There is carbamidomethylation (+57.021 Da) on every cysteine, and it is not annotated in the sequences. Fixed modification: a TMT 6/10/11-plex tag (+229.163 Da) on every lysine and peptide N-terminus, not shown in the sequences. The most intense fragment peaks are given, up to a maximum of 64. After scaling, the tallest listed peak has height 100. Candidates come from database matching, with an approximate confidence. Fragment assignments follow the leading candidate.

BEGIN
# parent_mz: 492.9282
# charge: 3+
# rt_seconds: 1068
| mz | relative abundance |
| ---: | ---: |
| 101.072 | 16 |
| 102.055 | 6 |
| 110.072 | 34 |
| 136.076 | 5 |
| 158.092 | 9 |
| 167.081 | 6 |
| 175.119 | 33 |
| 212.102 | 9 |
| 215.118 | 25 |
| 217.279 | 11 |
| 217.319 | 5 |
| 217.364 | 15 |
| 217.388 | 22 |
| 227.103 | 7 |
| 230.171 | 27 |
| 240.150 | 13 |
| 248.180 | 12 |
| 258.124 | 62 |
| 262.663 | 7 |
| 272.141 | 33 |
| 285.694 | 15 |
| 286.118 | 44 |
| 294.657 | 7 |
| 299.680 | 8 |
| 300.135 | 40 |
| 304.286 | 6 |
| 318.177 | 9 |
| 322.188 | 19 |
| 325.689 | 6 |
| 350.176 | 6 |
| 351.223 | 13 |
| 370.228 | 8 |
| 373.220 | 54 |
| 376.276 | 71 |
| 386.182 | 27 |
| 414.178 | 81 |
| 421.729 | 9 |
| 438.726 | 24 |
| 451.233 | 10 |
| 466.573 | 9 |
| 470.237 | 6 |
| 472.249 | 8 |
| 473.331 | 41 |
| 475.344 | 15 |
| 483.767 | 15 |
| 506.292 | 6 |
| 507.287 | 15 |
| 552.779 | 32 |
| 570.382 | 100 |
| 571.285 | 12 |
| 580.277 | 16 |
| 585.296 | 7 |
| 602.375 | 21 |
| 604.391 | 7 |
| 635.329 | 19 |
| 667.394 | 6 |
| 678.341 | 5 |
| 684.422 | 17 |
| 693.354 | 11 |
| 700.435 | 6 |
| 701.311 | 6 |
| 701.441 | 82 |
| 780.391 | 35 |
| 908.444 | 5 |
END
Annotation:
E immonium	102.055
y1-NH3	158.092
y1	175.119
whole tag	230.171
y3	373.220
y7++	421.729
y4-H2O	470.237
b7++	552.779
y5	585.296
b3	635.329
Candidates, best first:
  EFETRPDPTR, 0.90
Mods: only the fixed ones | Backbone bonds with an ion: 4 of 9 | Organism: Rattus norvegicus | Measured neutral mass: 1475.763 Da
Likely co-fragmented peptide: GM[Oxidation]HQSIEEFR, charge 3, m/z 493.58; its peaks: y2 322.188, y3 451.233, b3 571.285, y4 580.277, y5 693.354, y6 780.391, y7 908.444

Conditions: Organism: Rattus norvegicus. Sample conditions: material: adenohypophysis; multiplexed conditions: negative control and GnRH (gonadorelin) treated. The sample was digested using trypsin. Instrument: Q Exactive HF, HCD.